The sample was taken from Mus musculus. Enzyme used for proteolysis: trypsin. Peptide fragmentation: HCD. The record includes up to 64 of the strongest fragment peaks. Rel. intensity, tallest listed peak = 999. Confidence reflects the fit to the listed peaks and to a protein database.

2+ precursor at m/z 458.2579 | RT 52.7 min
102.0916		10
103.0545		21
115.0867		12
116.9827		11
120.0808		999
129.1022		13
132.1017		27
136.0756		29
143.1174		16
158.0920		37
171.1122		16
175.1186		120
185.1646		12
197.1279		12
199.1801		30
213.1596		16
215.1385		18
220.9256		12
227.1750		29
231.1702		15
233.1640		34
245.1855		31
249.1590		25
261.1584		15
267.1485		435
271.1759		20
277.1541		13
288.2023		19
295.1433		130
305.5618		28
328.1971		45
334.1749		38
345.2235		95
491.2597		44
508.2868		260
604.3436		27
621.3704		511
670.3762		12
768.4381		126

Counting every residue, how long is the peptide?
Peptide length = 7 residues.

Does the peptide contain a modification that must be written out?
No.

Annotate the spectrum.
- y(1) +R, 175.1186
- y(2) +L, 288.2023
- y(3) +G, 345.2235
- y(4) +Y, 508.2868
- y(5) +L, 621.3704
- y(6) +F, 768.4381
- b(2) +FF, 295.1433
- y(1)-NH3, 158.0920
- y(2)-NH3, 271.1759
- y(3)-NH3, 328.1971
- y(4)-NH3, 491.2597
- y(5)-NH3, 604.3436
- a(2), 267.1485
- GL-CO internal, 143.1174
- GL internal, 171.1122
- FL-CO internal, 233.1640
- LY-CO internal, 249.1590
- FL internal, 261.1584
- LY internal, 277.1541
- LYG internal, 334.1749
- imm F, 120.0808
- imm Y, 136.0756

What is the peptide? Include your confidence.
FFLYGLR (confidence 0.99)

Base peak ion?
The peak at m/z 120.0808 is assigned to imm F, which represents the immonium ion of phenylalanine.